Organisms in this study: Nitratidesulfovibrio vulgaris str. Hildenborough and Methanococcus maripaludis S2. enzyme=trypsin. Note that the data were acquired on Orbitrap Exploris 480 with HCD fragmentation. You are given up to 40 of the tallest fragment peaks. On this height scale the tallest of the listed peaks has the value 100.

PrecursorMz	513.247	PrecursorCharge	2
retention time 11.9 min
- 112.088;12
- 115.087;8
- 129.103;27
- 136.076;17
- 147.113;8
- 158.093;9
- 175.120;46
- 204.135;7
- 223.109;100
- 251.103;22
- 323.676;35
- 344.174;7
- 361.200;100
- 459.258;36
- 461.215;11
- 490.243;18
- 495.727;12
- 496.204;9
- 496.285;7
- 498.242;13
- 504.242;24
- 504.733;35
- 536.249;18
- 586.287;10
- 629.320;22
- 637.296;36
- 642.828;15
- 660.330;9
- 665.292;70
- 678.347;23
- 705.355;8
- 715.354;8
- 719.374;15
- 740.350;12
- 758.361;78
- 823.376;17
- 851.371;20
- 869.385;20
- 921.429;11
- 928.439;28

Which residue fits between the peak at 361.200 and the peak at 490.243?
The residue matching the gap of 129.043 is glutamate (E), residue mass 129.043.

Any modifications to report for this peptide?
No modifications to list.

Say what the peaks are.
175.120 → y1
361.200 → y2
490.243 → y3
323.676 → y4²⁺
251.103 → b2
536.249 → b4
665.292 → b5
851.371 → b6
158.093 → y1-NH3
344.174 → y2-NH3
629.320 → y4-NH3
758.361 → y5-NH3
921.429 → y6-NH3
461.215 → y6-NH3²⁺
223.109 → a2
637.296 → a5
823.376 → a6
504.242 → p-H2O²⁺
504.733 → p-NH3²⁺
112.088 → immonium R-NH3
136.076 → immonium Y

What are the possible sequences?
SYEREWR
Estimated confidence: 99%
Competing matches: none

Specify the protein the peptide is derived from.
Uncharacterized protein (DVU_3117, Q726J0, Nitratidesulfovibrio vulgaris), residues 71 to 77.

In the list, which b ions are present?
b2, b4, b5 and b6.

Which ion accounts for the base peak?
Ion a2 is the peak at m/z 223.109: the first 2 residues (SY), charge 1+, minus CO.

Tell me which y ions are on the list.
y1, y2, y3 and y4.